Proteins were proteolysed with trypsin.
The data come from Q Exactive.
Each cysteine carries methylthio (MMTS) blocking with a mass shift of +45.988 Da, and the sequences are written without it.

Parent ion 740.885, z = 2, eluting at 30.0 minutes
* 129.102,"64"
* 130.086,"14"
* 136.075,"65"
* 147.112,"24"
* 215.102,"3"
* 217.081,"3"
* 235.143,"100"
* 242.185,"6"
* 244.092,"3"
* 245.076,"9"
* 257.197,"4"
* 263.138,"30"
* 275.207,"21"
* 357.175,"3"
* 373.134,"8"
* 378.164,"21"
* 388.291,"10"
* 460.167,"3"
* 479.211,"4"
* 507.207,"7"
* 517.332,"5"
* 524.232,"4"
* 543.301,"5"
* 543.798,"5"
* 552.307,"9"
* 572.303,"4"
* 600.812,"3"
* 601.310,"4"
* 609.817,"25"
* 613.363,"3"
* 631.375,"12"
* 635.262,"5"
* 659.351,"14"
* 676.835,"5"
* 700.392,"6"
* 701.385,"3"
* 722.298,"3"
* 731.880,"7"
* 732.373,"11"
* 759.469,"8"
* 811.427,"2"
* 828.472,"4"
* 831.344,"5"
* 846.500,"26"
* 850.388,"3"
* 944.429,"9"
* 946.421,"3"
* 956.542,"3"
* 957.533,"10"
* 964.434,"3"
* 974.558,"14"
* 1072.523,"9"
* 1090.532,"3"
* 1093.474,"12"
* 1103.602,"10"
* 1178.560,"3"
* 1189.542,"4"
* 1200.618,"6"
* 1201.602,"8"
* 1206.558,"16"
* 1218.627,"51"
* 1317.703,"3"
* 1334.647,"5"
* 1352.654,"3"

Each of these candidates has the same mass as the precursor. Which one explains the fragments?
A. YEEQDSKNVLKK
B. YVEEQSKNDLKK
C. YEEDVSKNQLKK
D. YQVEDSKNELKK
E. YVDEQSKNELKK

Result: E, YVDEQSKNELKK.

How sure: 99%
Marked peaks:
* 147.112 = y1
* 275.207 = y2
* 388.291 = y3
* 517.332 = y4
* 631.375 = y5
* 759.469 = y6
* 846.500 = y7
* 974.558 = y8
* 1103.602 = y9
* 552.307 = y9^2
* 1218.627 = y10
* 609.817 = y10^2
* 1317.703 = y11
* 659.351 = y11^2
* 263.138 = b2
* 378.164 = b3
* 507.207 = b4
* 635.262 = b5
* 722.298 = b6
* 850.388 = b7
* 964.434 = b8
* 1093.474 = b9
* 1206.558 = b10
* 1334.647 = b11
* 129.102 = y1-H2O
* 130.086 = y1-NH3
* 257.197 = y2-H2O
* 613.363 = y5-H2O
* 956.542 = y8-H2O
* 957.533 = y8-NH3
* 543.301 = y9-H2O^2
* 1200.618 = y10-H2O
* 1201.602 = y10-NH3
* 600.812 = y10-H2O^2
* 601.310 = y10-NH3^2
* 946.421 = b8-H2O
* 1189.542 = b10-NH3
* 235.143 = a2
* 479.211 = a4
* 1178.560 = a10
* 731.880 = prec-H2O^2
* 732.373 = prec-NH3^2
* 215.102 = int VD
* 217.081 = int DE-CO
* 242.185 = int LK
* 244.092 = int NE
* 245.076 = int DE
* 357.175 = int NEL
* 373.134 = int DEQ
* 460.167 = int DEQS
* 136.075 = imm(Y)
* 543.798 = y9-H2O^2 isotope